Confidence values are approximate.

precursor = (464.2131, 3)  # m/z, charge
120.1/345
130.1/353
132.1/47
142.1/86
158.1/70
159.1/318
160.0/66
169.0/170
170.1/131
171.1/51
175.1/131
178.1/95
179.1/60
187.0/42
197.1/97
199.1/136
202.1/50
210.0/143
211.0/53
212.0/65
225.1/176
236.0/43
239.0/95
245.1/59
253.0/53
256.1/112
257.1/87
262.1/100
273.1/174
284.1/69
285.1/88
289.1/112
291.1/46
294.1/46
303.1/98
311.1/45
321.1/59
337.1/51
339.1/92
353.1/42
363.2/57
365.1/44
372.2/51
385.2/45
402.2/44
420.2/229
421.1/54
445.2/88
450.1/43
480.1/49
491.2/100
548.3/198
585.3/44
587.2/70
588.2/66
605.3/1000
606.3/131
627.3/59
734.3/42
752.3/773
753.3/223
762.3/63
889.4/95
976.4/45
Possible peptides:
1) NWNSHFGGAGTSR (98%)
Molecular formula: C59H83N21O19
Calculated mass: 1389.6174 Da
Share of listed intensity explained: 58%
Bonds covered: 10 of 12
Precursor neutral mass: 1389.617 Da
Peak assignments:
120.1 immonium F
158.1 y1-NH3
159.1 immonium W
175.1 y1
245.1 y2-NH3
262.1 y2
273.1 a2
284.1 b2-NH3
303.1 y7²⁺
363.2 y3
402.2 y4-H2O
420.2 y4
421.1 y4 13C
445.2 y9²⁺
491.2 y5
548.3 y6
587.2 y7-H2O
605.3 y7
606.3 y7 13C
734.3 y8-H2O
752.3 y8
753.3 y8 13C
889.4 y9
976.4 y10

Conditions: Proteins were cut into peptides with trypsin. The peptide ions were fragmented by HCD. Fragment masses are of low resolution, good to about 0.5 m/z.